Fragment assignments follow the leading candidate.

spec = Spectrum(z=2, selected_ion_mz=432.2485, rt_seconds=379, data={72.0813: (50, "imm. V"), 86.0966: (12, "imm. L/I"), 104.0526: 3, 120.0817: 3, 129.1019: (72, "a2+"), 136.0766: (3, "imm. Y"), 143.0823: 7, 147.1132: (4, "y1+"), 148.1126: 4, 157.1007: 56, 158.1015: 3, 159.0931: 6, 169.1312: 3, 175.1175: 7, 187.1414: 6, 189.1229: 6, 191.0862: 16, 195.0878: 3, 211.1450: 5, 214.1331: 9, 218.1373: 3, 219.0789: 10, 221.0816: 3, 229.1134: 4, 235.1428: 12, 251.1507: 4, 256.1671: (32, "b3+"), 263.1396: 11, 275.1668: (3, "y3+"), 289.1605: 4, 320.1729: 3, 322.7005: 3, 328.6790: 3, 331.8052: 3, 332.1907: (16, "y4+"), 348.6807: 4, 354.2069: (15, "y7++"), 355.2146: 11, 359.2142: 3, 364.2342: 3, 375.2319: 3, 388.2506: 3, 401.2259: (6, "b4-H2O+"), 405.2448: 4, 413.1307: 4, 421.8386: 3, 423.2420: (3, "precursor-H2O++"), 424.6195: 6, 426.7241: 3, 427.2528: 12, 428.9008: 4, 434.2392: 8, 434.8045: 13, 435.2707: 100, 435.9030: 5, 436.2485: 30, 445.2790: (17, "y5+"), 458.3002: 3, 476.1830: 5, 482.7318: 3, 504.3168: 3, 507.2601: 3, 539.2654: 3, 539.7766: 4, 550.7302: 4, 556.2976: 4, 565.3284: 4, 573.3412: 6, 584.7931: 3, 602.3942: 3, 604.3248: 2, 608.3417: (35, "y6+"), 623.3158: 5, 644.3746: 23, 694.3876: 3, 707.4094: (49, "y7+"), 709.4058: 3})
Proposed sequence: GVVYLGAGK (confidence 99%)
Modifications: none | Precursor error: -10.2 ppm | Share of listed intensity explained: 39% | Cleavages seen: 6 of 8 | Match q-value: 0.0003 | Organism: Pseudomonas putida | Observed mass: 862.482 Da | Order not shown by the fragments: G1-V2, A7-G8

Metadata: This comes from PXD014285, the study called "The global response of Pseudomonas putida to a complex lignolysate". This sample is of Pseudomonas putida KT2440 origin. Cell pellet proteins extracted, quantified by BioRad DC assay, reduced, alkylated, trypsin digested; 20 ug peptides analysed on Agilent 1290 UHPLC coupled to 6550 iFunnel Q-TOF. Experimental condition: strain: KT2440; material: cell pellet; time: 10 hours. The protease used was trypsin. Spectra were acquired on 6550 iFunnel Q-TOF LC/MS.